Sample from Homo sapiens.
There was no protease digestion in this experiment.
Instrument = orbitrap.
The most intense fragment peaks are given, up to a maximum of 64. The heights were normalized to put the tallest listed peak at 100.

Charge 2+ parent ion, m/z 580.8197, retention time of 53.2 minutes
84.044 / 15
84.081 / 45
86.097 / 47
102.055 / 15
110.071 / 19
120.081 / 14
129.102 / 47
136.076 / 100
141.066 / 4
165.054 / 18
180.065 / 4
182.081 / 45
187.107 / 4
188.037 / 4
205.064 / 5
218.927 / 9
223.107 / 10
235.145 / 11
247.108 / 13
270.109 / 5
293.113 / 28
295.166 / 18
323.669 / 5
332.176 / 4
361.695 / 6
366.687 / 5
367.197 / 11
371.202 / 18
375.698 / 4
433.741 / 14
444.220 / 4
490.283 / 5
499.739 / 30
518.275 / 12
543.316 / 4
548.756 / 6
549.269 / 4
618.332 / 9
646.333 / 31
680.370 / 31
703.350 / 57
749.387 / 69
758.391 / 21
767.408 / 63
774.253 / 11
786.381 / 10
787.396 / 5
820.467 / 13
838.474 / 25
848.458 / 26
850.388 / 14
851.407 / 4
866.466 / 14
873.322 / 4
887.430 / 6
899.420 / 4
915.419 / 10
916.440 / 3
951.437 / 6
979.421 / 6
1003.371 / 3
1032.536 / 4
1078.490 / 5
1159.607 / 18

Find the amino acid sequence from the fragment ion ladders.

Precursor: m/z 580.8197; charge: 2+; neutral mass: 1159.625 Da.

y series from the C-terminal end, starting value H2O + H+ (19.018):
y1 182.081: +163.063 = Y
y2 295.166: +113.085 = L/I
y(n) 618.332: +323.166 = a gap of unknown composition
y(n) 1032.536: +414.204 = a gap of unknown composition
From the last y ion to the intact peptide (MH+): 128.10 = K

The b ladder begins at 1.007 (a proton) and is read from the N-terminus:
b(n) 543.316: +542.309 = a gap of unknown composition
b(n) 680.370: +137.054 = H
b(n) 767.408: +87.038 = S
b(n) 866.466: +99.058 = V
From the final b ion to the whole peptide (MH+ minus water): 276.16 = perhaps L/I + Y (order unknown)

Sequence with mass gaps: K{414.204}HSVLY. Any L could be I.

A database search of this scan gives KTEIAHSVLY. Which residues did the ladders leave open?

- TEIA: calculated 414.211, observed 414.204
The peptide's calculated mass is 1159.624 Da.

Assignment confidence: 0.99
Peaks accounted for: 182.081 y1+, 295.166 y2+, 618.332 y5+, 1032.536 y9+, 543.316 b5+, 680.370 b6+, 767.408 b7+, 866.466 b8+, 433.741 b8++, 490.283 b9++, 332.176 b6-NH3++, 749.387 b7-H2O+, 375.698 b7-NH3++, 848.458 b8-H2O+, 838.474 a8+, 187.107 int SV, 84.044 immonium E-H2O, 84.081 immonium K-NH3, 86.097 immonium L/I, 102.055 immonium E, 110.071 immonium H, 136.076 immonium Y